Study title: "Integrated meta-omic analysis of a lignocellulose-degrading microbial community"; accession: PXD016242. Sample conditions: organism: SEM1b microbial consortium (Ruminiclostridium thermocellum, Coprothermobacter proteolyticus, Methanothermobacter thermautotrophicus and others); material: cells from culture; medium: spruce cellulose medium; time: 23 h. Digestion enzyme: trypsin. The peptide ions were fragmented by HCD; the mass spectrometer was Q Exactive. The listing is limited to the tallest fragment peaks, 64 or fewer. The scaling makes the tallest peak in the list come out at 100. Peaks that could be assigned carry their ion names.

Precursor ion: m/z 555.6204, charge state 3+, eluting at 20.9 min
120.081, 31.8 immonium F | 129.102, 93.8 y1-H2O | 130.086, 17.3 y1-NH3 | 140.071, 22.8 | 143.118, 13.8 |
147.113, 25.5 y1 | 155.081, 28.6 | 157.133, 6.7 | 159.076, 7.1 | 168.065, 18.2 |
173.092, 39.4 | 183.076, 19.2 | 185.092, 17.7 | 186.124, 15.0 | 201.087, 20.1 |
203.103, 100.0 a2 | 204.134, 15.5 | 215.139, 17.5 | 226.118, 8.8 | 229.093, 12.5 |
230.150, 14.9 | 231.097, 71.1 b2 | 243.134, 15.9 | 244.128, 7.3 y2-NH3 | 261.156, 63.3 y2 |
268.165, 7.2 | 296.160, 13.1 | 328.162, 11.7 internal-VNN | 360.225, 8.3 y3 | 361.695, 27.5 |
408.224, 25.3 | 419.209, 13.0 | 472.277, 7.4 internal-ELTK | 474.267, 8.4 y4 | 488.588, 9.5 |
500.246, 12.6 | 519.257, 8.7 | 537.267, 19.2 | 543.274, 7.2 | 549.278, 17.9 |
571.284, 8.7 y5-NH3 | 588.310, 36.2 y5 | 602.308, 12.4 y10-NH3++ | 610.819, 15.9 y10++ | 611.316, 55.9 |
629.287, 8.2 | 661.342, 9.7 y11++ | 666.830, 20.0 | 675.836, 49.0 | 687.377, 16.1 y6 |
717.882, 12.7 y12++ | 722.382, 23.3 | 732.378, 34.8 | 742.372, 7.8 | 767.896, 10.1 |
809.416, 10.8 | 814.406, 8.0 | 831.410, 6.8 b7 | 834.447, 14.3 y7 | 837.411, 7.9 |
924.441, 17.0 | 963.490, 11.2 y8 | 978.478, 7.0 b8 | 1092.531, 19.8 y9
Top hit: TELTKEEFVNNVNK
Certainty: confident
Theoretical neutral mass: 1663.8417 Da
Error: -1.4 ppm
Matched intensity: 47%
Bonds covered: 12 of 13
Taxon: Acetivibrio thermocellus
Measured neutral mass: 1663.839 Da